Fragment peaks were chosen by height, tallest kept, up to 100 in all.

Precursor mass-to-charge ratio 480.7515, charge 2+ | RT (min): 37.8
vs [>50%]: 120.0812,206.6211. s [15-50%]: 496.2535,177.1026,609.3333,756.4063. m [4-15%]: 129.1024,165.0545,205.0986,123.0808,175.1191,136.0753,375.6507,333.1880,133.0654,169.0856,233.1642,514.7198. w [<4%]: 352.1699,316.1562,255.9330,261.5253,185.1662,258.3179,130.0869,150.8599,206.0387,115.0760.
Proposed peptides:
  GFFLYTGR 99%
Mods: none
Molecular formula: C47H65N11O11
Mass error: +2.0 ppm
Explained intensity: 64%
Bond coverage: 5 of 7
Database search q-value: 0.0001
Protein: Tryptophan--tRNA ligase (trpS, Q8U453)
Organism: Pyrococcus furiosus
Measured neutral mass: 959.488 Da
Residues the ladder does not order: G1-F2, T6-G7
Fragment annotation:
ion	m/z
imm. F	120.0812
imm. Y	136.0753
y1+	175.1191
a2+	177.1026
b2+	205.0986
y3-NH3+	316.1562
y3+	333.1880
b3+	352.1699
y4+	496.2535
y5+	609.3333
y6+	756.4063

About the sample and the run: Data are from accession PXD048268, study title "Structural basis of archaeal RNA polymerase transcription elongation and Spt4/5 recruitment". In terms of species, the sample is from Pyrococcus furiosus. Recorded for this sample: material: His-tag affinity eluate from cell lysate; genotype: His-tagged rpoD (RNA polymerase subunit D); treatment: pulldown bait: His-tagged RNA polymerase; time: 12 hours growth; medium: half-strength SME with yeast extract, peptone, pyruvate; setting: 95 °C, anaerobic. Protease used: trypsin. Source instrument: Q Exactive HF.